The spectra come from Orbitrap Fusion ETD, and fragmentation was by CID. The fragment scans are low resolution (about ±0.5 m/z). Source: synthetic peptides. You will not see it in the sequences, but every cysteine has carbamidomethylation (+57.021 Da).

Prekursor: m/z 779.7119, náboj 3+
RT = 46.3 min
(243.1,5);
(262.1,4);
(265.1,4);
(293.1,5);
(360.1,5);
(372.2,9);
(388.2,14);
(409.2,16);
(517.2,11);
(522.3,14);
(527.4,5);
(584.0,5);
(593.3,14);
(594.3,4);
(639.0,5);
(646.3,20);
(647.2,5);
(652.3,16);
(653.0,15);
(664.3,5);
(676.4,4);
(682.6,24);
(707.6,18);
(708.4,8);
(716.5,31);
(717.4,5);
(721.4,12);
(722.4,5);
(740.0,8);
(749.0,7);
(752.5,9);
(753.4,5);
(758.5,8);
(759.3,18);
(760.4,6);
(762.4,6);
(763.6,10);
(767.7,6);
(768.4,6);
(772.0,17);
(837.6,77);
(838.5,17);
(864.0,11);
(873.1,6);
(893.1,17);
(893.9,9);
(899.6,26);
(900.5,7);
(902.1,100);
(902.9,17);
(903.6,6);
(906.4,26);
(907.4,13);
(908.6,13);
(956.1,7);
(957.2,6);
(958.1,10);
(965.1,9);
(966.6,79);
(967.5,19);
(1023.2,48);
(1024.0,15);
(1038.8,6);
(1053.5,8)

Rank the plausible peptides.
EYLEEIEQHLM(+15.99)GQQALFSR
Certainty: almost certain

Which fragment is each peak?
y2 (262.1) | a2 (265.1) | b2 (293.1) | b3-H2O (388.2) | y3 (409.2) | b4-H2O (517.2) | y4 (522.3) | y9++ (527.4) | y10++ (584.0) | y5 (593.3) | y5 isotope (594.3) | b5-H2O (646.3) | b5-H2O isotope (647.2) | y11++ (652.3) | b5 (664.3) | y17+++ (682.6) | y12-H2O++ or b11-H2O++ (707.6) | y12++ or b11++ (716.5) | y6 (721.4) | y6 isotope (722.4) | b6-H2O (759.3) | b6-H2O isotope (760.4) | y13-H2O++ (772.0) | y14++ (837.6) | b14-H2O++ (864.0) | b14++ (873.1) | y15-H2O++ (893.1) | b15-H2O++ (899.6) | y15++ (902.1) | y8 or b7 (906.4) | b15++ (908.6) | b16++ (965.1) | y16++ (966.6) | y17++ (1023.2) | y9 (1053.5)

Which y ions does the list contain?
y2, y3, y4, y5, y6, y9, y10, y11, y14, y15, y16 and y17.

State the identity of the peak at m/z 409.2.
m/z 409.2, ion y3, the last 3 residues (FSR), charge 1+.

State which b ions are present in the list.
b2, b5, b14, b15 and b16.